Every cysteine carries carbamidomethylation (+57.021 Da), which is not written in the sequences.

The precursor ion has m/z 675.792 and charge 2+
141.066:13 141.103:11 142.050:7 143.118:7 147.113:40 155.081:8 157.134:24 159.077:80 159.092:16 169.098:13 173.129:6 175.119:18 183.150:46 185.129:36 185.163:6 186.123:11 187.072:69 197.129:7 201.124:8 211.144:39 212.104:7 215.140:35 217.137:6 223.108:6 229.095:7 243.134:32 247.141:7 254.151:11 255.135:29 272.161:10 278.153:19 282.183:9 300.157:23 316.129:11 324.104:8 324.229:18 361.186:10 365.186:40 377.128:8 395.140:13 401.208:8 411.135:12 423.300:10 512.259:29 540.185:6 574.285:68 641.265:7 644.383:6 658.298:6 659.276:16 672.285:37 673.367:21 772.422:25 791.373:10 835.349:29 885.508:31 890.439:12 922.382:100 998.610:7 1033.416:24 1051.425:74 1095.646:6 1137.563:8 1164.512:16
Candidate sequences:
  N[Deamidated]ALESYCFSMK | 0.95
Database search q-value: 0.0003; From protein: Heat shock 70 kDa protein cognate 4 (BmHSC70-4, Q8N0P2); Species: Bombyx mori; Neutral mass: 1349.569 Da
Assigned peaks: 922.382: y7, 159.077: a2, 1051.425: y8, 187.072: b2, 365.186: y3, 147.113: y1, 672.285: y5, 185.129: internal-AL, 215.140: internal-LE-CO, 243.134: internal-LE, 835.349: y6, 512.259: y4, 157.134: internal-AL-CO, 1033.416: y8-H2O, 300.157: b3, 278.153: y2, 1164.512: y9, 395.140: internal-CFS, 411.135: internal-SYC, 272.161: a3, 377.128: internal-CFS-H2O, 324.104: internal-YC

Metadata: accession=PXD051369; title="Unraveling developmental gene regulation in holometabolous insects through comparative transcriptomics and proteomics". Origin (species): Bombyx mori. Sample conditions: material: whole animal; time: pupa, day 3 post-pupation; stage: pupa. Proteins were subjected to digestion with trypsin. For these measurements the instrument was Orbitrap Exploris 480 and fragmentation was done by HCD.